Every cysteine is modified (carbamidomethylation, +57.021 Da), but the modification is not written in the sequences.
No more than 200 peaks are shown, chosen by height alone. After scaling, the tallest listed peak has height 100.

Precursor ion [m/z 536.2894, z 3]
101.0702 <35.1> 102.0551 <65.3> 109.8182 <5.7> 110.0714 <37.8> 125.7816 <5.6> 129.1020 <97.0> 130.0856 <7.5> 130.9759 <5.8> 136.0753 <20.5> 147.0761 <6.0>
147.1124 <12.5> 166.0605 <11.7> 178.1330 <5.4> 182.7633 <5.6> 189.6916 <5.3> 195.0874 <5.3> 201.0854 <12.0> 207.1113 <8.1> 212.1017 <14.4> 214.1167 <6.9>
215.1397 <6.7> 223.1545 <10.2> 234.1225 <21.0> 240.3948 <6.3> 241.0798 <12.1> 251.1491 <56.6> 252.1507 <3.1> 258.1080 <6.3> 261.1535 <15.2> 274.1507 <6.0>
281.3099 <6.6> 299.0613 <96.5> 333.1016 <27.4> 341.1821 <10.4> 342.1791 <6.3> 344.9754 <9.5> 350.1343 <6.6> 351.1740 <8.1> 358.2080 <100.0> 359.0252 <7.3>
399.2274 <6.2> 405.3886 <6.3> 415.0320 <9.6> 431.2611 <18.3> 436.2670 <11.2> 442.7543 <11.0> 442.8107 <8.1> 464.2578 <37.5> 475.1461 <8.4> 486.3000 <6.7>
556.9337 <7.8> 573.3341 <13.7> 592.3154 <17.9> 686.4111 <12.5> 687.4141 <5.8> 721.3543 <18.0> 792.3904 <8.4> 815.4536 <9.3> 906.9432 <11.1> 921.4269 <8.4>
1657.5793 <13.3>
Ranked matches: {"LHGGVQEAELSKPNK": 0.99}
Mods: none; Chemical formula: C69H115N21O23; Backbone bonds with an ion: 11 of 14; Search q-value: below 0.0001; Source protein: Formate--tetrahydrofolate ligase (fhs, A0AA87TF99); Location: 334-348; Precursor neutral mass: 1605.846 Da
Annotation:
mz,ion
358.2080,y3
129.1020,y1-H2O
102.0551,imm(E)
251.1491,b2
110.0714,imm(H)
464.2578,b5
101.0702,imm(Q)
721.3543,b7
592.3154,b6
261.1535,y2
573.3341,y5
147.1124,y1
686.4111,y6
341.1821,y3-NH3
223.1545,a2
815.4536,y7
921.4269,b9
792.3904,b8
351.1740,internal-HGGV
130.0856,y1-NH3
214.1167,internal-GGV
486.3000,y4
399.2274,y7-H2O++
687.4141,y6 iso1
252.1507,b2 iso1

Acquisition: Experimental condition: material: cell pellet. Digestion: trypsin. The mass spectrometer was Q Exactive.